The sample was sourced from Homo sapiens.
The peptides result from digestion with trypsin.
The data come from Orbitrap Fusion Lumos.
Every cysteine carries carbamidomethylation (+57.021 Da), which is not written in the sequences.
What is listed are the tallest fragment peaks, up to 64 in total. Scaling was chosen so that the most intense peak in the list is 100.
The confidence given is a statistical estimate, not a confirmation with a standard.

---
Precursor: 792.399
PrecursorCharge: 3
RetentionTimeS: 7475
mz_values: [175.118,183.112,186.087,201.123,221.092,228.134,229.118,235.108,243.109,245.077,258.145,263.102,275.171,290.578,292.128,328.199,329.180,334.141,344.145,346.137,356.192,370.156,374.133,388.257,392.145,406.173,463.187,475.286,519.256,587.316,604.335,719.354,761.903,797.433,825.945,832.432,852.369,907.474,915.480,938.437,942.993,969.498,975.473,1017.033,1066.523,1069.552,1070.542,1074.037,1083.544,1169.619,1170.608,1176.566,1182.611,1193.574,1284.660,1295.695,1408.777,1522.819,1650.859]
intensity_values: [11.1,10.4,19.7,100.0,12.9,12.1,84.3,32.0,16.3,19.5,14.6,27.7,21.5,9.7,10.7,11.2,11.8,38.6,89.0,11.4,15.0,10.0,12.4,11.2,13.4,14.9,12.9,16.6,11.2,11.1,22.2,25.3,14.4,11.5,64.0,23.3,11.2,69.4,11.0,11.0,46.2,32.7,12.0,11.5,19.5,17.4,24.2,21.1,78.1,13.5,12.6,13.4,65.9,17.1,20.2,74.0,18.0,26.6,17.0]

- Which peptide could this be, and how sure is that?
  VEDFAYGANILVNHLDESLQK
Confidence: firm
Alternatives: -

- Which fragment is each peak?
  a2 201.123, b3 344.145, b2 229.118, y9 1083.544, y11 1295.695, y16 2+ 907.474, y10 1182.611, y15 2+ 825.945, y17 2+ 942.993, int DFA 334.141, y8 969.498, int AY 235.108, int DF 263.102, y13 1522.819, y6 719.354, y7 832.432, y5 604.335, y2 275.171, y19 2+ 1074.037, int AN 186.087, int ED 245.077, y9-NH3 1066.523, y12 1408.777, b11 1193.574, y4 475.286, int GAN 243.109, int GANI 356.192, int YGAN 406.173, y2-NH3 258.145, int EDF 392.145, b11-NH3 1176.566, int YG 221.092, int EDF-H2O 374.133, int NI 228.134, int SLQ 329.180, y14 2+ 797.433, y3 388.257, int AYG 292.128